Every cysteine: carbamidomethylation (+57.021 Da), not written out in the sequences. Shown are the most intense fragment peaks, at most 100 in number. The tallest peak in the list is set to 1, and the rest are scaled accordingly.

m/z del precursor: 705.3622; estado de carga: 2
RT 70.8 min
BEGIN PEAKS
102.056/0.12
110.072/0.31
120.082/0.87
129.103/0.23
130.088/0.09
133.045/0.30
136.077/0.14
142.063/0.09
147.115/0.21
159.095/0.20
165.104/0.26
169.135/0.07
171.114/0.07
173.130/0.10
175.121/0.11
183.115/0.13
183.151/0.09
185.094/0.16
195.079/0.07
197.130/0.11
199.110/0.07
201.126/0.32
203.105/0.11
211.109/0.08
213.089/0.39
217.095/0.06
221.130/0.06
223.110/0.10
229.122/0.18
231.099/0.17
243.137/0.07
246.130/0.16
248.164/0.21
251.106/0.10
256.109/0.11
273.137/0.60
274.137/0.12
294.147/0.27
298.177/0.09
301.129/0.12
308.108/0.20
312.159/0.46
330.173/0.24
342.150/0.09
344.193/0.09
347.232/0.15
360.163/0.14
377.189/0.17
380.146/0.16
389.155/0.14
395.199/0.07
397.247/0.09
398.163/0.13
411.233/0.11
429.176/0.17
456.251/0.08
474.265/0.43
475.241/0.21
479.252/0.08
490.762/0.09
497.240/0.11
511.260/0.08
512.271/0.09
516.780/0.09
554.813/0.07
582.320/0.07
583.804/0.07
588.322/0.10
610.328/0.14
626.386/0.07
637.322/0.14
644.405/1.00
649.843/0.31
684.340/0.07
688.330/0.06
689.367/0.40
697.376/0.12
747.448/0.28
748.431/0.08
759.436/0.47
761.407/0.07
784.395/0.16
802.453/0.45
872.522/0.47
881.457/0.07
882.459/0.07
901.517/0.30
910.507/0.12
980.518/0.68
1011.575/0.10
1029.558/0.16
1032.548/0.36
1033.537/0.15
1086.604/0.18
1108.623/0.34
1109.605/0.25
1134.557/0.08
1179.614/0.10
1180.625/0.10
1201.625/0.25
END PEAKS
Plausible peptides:
1) ETFCLDPSLVTK, 0.99
Mods: only the fixed ones; Monoisotopic mass: 1408.6908 Da; Matched intensity: 31%; Bond coverage: 8 of 11; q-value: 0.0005; Specificity: one end was not made by the enzyme; Order taken from the database: E1-T2, P7-L9
Marked peaks:
m/z 102.056: a1
m/z 120.082: F immonium
m/z 129.103: y1-H2O
m/z 130.088: y1-NH3
m/z 133.045: C(cam) immonium
m/z 147.115: y1
m/z 203.105: a2
m/z 213.089: b2-H2O
m/z 231.099: b2
m/z 248.164: y2
m/z 347.232: y3
m/z 360.163: b3-H2O
m/z 389.155: internal CLD
m/z 397.247: internal PSLV
m/z 516.780: y9²⁺
m/z 626.386: y6-H2O
m/z 644.405: y6
m/z 759.436: y7
m/z 872.522: y8
m/z 1032.548: y9
m/z 1179.614: y10
m/z 1180.625: y10 M+1

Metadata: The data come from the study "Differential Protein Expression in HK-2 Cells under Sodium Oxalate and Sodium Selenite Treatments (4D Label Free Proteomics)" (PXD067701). The specimen is from Homo sapiens. Conditions of this sample: strain: HK-2; material: cells. Proteins were digested with trypsin. Instrument: Q Exactive (fragmentation by HCD).